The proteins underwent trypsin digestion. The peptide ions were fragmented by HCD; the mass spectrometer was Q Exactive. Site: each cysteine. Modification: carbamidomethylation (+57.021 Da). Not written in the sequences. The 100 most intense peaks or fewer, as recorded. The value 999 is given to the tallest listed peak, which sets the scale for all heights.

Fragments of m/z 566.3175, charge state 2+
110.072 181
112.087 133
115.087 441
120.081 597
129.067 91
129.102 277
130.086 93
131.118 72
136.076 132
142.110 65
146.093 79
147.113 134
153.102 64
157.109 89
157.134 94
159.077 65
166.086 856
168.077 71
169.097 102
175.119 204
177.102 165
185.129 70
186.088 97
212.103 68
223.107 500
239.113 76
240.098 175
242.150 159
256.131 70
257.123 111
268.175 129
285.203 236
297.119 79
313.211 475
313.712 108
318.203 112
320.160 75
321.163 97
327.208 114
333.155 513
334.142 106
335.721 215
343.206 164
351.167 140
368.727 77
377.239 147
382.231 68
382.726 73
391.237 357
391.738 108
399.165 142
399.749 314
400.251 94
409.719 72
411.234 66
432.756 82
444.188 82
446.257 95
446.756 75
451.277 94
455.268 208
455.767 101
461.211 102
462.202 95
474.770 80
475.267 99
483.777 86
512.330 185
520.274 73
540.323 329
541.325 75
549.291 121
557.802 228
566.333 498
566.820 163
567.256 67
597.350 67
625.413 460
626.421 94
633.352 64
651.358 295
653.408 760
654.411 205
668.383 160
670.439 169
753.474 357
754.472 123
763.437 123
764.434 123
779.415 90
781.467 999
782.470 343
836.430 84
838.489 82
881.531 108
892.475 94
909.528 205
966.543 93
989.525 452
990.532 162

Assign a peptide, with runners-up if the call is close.
RKPSALQQGF
Posterior probability: 0.99

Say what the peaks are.
R-NH3 immonium (112.09); F immonium (120.08); AL-CO internal (157.13); SA internal (159.08); y1 (166.09); AL internal (185.13); QG internal (186.09); y2 (223.11); LQ internal (242.15); PSA internal (256.13); QQ internal (257.12); b2-NH3 (268.18); b2 (285.20); b6-H2O++ (318.20); b6++ (327.21); y3-H2O (333.16); y3-NH3 (334.14); y3 (351.17); b7-H2O++ (382.23); b7-NH3++ (382.73); b7++ (391.24); b7++ 13C (391.74); b8-H2O++ (446.26); b8-H2O++ 13C (446.76); b4-H2O (451.28); b8++ (455.27); b8++ 13C (455.77); y4-H2O (461.21); y4-NH3 (462.20); b9-H2O++ (474.77); b9-NH3++ (475.27); b9++ (483.78); a5 (512.33); b5 (540.32); b5 13C (541.33); p-NH3++ (557.80); a6 (625.41); a6 13C (626.42); b6 (653.41); b6 13C (654.41); a7 (753.47); a7 13C (754.47); b7 (781.47); b7 13C (782.47); a8 (881.53); b8 (909.53); b9 (966.54)

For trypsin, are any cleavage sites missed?
The enzyme failed to cut after R1, giving a count of 1.